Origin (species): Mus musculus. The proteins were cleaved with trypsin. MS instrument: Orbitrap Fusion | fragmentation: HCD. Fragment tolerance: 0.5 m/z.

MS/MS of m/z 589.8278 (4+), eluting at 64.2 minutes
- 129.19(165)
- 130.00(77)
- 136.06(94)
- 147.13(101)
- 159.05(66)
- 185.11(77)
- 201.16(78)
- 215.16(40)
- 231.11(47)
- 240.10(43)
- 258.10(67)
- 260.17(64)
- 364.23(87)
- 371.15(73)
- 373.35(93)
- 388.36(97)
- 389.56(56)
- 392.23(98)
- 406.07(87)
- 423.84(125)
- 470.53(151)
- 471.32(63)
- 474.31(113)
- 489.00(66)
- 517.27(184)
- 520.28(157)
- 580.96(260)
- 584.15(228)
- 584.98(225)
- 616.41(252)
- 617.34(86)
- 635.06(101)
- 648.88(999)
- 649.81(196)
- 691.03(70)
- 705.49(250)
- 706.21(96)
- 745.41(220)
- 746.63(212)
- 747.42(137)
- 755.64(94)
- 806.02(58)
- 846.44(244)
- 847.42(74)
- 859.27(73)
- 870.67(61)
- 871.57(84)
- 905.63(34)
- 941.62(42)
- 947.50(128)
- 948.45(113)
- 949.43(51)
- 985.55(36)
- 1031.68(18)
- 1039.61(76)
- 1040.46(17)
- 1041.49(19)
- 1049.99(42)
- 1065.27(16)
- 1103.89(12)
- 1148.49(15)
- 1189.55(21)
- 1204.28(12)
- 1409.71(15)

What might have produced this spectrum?
YQRLLHEVQELTTEVEKIK (confidence 99%)

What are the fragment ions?
136.06: immonium Y; 147.13: y1; 260.17: y2; 371.15: y3-NH3; 373.35: y6^2; 388.36: y3; 406.07: b6^2; 423.84: y7^2; 470.53: b11^3 or b7^2; 474.31: y8^2; 517.27: y4; 520.28: b8^2; 580.96: b14^3; 584.15: b9^2; 616.41: y5; 617.34: y5+i; 648.88: b10^2; 705.49: b11^2; 745.41: y6; 846.44: y7; 847.42: y7+i; 947.50: y8; 1039.61: b8; 1040.46: b8+i; 1189.55: y10; 1409.71: b11